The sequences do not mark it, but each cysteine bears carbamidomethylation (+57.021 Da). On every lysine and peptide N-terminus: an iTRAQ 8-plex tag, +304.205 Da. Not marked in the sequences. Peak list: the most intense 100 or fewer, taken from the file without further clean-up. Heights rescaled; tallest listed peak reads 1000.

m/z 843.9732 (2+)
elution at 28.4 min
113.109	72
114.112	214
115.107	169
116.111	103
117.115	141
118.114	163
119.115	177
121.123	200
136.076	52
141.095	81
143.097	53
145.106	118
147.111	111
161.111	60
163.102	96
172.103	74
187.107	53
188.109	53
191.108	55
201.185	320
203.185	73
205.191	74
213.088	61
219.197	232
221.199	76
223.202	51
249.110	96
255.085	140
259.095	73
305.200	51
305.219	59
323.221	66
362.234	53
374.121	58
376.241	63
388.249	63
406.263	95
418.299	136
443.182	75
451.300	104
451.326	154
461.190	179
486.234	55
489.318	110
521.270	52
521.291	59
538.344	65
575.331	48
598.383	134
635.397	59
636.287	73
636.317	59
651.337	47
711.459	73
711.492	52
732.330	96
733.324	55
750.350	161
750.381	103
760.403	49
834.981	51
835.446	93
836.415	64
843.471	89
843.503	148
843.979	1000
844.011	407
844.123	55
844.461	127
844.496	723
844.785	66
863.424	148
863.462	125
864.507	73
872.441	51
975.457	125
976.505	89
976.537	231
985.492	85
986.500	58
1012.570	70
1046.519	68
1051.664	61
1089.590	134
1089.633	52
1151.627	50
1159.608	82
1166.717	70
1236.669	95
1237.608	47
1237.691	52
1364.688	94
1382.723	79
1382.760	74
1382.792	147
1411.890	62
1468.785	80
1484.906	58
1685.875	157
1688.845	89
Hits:
1. TDDNILLFK - 99%
PTMs: only the fixed ones
Elemental formula: C63[13C]14H127N17[15N]2O22
Bonds covered: 8 of 8
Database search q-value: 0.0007
Stretches of unproven order: none
Peak identities: 451.326 -> y1, 598.383 -> y2, 711.459 -> y3, 1051.664 -> y6, 1166.717 -> y7, 406.263 -> b1, 521.291 -> b2, 636.317 -> b3, 750.350 -> b4, 863.424 -> b5, 976.537 -> b6, 1089.590 -> b7, 1236.669 -> b8, 575.331 -> y7-NH3^2, 732.330 -> b4-H2O, 733.324 -> b4-NH3, 834.981 -> parent-H2O^2, 835.446 -> parent-NH3^2, 113.109 -> reporter, 114.112 -> reporter, 115.107 -> reporter, 116.111 -> reporter, 117.115 -> reporter, 118.114 -> reporter, 119.115 -> reporter, 1237.691 -> b8 M+1

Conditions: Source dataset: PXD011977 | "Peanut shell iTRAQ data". The biological source of the sample is Arachis hypogaea. Experimental condition: run type: fraction series; material: shell; extract: high-pH reversed-phase peptide fraction; itraq channels: mixed treatment conditions. Peptides were generated by digestion with trypsin. For these measurements the instrument was TripleTOF 5600.